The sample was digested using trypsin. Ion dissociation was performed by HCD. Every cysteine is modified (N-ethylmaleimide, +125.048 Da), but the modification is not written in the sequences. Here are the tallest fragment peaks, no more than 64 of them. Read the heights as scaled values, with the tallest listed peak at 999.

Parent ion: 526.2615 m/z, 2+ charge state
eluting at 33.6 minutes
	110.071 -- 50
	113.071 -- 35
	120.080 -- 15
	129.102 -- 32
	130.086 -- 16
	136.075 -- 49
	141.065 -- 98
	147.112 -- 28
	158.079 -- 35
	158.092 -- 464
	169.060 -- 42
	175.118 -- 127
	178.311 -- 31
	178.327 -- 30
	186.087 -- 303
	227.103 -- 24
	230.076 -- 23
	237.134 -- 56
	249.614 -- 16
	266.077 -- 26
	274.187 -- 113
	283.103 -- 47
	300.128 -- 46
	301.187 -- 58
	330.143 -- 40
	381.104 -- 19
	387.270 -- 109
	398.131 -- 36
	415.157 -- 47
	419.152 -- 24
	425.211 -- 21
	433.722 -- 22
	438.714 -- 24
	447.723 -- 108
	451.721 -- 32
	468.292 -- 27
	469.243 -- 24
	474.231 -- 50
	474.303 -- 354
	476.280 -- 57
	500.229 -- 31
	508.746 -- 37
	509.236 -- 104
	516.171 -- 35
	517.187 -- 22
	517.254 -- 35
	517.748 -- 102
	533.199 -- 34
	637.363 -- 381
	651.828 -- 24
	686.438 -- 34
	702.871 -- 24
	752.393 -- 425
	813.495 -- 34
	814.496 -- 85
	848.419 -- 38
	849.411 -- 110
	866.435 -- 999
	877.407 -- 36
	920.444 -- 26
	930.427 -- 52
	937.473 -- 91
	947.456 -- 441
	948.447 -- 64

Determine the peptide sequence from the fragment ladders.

Taking the precursor at m/z 526.2615 with its charge of 2+, we get a neutral mass of 1050.508 Da.

For the y series, read from the C-terminus and start from water plus a proton (19.018):
y1 175.118: +156.100 = R
y2 274.187: +99.069 = V
y3 387.270: +113.083 = L/I
y4 474.303: +87.033 = S
y5 637.363: +163.060 = Y
y6 752.393: +115.030 = D
y7 866.435: +114.042 = N
y8 937.473: +71.038 = A
From the final y ion to the full peptide (MH+): 114.04 = N

From a start of one proton (1.007), the b ions read from the N-terminal end:
b2 186.087: +185.080 = maybe A + N, or G + Q; order not shown
b3 300.128: +114.041 = N
b4 415.157: +115.029 = D
b 877.407: +462.250 = residues left unassigned
From the last b ion to the whole peptide (MH+ - H2O): 156.10 = R

NANDYSIVR is the matched peptide, and its calculated mass is 1050.509 Da. The mass differences alone cannot distinguish L from I.

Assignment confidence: very strong
Annotated peaks: 175.12 [y1]; 274.19 [y2]; 387.27 [y3]; 474.30 [y4]; 637.36 [y5]; 752.39 [y6]; 866.44 [y7]; 433.72 [y7++]; 937.47 [y8]; 469.24 [y8++]; 186.09 [b2]; 300.13 [b3]; 415.16 [b4]; 877.41 [b8]; 848.42 [y7-H2O]; 849.41 [y7-NH3]; 425.21 [y7-NH3++]; 920.44 [y8-NH3]; 169.06 [b2-NH3]; 283.10 [b3-NH3]; 398.13 [b4-NH3]; 158.09 [a2]; 517.25 [p-H2O++]; 517.75 [p-NH3++]; 230.08 [ND internal]; 136.08 [immonium Y]